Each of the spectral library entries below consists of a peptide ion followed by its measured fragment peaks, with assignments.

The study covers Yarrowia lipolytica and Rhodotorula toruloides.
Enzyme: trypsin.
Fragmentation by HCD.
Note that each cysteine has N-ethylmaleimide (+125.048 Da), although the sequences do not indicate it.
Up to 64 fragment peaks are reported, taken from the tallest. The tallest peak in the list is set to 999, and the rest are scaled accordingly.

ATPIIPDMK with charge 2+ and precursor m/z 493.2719
110.059 18
127.086 26
129.101 37 y(1)-H2O
130.085 13 y(1)-NH3
145.096 137 a(2)
147.112 41 y(1)
173.091 96 b(2)
178.323 12
183.148 201 int PI-CO
211.143 207 int PI
213.085 16 int PD
252.133 13 b(3)-H2O
260.141 17 y(2)-H2O
278.152 370 y(2)
324.227 144 int PII
326.170 29 int IPD
344.128 13 int PDM
377.041 17
393.180 12 y(3)
407.229 999 y(7) 2+
421.091 18
457.754 19 y(8) 2+
472.220 15 y(4)-H2O
476.740 10
478.300 13 b(5)-H2O
484.265 47 prec-H2O 2+
490.231 306 y(4)
536.306 165 int PIIPD
585.303 14 y(5)-H2O
603.203 10
603.315 310 y(5)
667.345 22 int PIIPDM
690.378 11 b(7)-H2O
716.399 109 y(6)
813.451 345 y(7)
How sure: near certain, 99%

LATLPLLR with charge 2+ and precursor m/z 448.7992
120.080 13
148.215 14
148.228 10
157.132 277 a(2)
169.132 68
173.091 13 int AT
175.118 53 y(1)
185.127 254 b(2)
187.143 102 int TL-CO
197.127 49 int TL-H2O
204.134 13
211.143 16 int LP
215.138 39 int TL
217.136 30
240.170 27
241.154 16
242.149 16
249.672 174 y(4) 2+
268.164 171 b(3)-H2O
271.175 10 y(2)-NH3
286.175 176 b(3)
288.202 16 y(2)
306.215 15 y(5) 2+
324.228 11 int LPL
347.733 30 y(6)-H2O 2+
351.201 16
353.254 132
371.265 22
381.249 58 b(4)-H2O
383.252 111 y(7)-H2O 2+
401.286 25 y(3)
418.273 36
439.794 87 prec-H2O 2+
481.312 61 y(4)-NH3
498.339 999 y(4)
537.282 12
611.423 172 y(5)
652.310 57
668.442 13
694.458 11 y(6)-H2O
712.470 800 y(6)
722.455 26
765.496 56 y(7)-H2O
783.349 41
783.508 271 y(7)
How sure: near certain, 99%

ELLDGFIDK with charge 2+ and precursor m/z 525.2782
110.071 13
120.080 44 imm. F
129.065 13
129.102 28 y(1)-H2O
130.086 27 y(1)-NH3
136.075 15
147.112 78 y(1)
178.311 29
178.330 21
183.113 22
197.128 229
199.181 20
200.139 10
201.123 31 int LD-CO
205.097 14 int GF
215.139 472 a(2)
225.100 12
225.123 117 b(2)-H2O
226.119 13
229.118 134 int LD
239.175 13
242.149 40
243.133 190 b(2)
244.128 17 y(2)-H2O
262.139 232 y(2)
284.196 26
286.140 40 int LDG
310.212 41
313.187 16
318.177 10
320.124 54 int DGF
338.207 97 b(3)-H2O
367.233 13
375.223 111 y(3)
387.202 18
395.211 55 y(7)-H2O 2+
404.215 180 y(7) 2+
405.211 17
407.228 52
412.255 53
433.208 45 int LDGF
453.232 45 b(4)-H2O
480.323 13
510.254 77 b(5)-H2O
522.291 60 y(4)
548.235 23
579.312 549 y(5)
611.321 35
629.330 27
639.305 12
657.325 30 b(6)-H2O
661.320 16
676.329 58 y(6)-H2O
694.339 999 y(6)
711.371 16
727.769 10
738.341 21
763.426 16
789.411 44 y(7)-H2O
807.422 735 y(7)
808.414 20
817.406 13
860.423 10
920.501 23 y(8)
How sure: near certain, 99%